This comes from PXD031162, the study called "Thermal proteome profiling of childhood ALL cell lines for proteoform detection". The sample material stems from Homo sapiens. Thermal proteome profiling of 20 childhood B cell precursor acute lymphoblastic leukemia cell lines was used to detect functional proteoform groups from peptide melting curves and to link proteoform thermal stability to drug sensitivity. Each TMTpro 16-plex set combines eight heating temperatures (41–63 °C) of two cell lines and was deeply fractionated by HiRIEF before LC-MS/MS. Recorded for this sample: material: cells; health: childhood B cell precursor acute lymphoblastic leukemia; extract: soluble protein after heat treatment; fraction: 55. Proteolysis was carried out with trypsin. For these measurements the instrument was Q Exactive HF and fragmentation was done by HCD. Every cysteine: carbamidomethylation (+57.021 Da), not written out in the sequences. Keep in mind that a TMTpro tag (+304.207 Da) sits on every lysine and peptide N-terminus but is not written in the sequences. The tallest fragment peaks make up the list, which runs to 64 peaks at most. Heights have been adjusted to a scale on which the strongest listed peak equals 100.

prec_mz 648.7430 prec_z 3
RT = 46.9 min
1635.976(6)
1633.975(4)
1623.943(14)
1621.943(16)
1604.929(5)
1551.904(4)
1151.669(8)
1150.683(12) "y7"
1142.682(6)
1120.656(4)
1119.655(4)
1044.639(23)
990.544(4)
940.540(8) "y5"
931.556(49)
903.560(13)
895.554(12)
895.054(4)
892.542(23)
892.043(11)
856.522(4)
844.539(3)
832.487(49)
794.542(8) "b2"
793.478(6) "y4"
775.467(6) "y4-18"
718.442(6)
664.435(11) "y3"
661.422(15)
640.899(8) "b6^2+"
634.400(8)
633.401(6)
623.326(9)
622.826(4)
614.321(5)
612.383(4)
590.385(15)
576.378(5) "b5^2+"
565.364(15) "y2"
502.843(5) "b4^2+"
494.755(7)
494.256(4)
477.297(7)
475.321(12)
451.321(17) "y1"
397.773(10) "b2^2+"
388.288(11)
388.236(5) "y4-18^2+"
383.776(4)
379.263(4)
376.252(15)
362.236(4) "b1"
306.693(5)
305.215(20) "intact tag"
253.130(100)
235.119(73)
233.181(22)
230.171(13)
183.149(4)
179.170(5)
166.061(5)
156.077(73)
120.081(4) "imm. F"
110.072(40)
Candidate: GKPIFEVNK
Confidence: highly likely
Elemental formula: C72[13C]21H153N15[15N]6O22 | Theoretical neutral mass: 1943.2026 Da | Explained intensity: 16% | Protein match: SCY1-like protein 2 (SCYL2, Q6P3W7) | Protein's organism: Homo sapiens | Order not shown by the fragments: P3-I4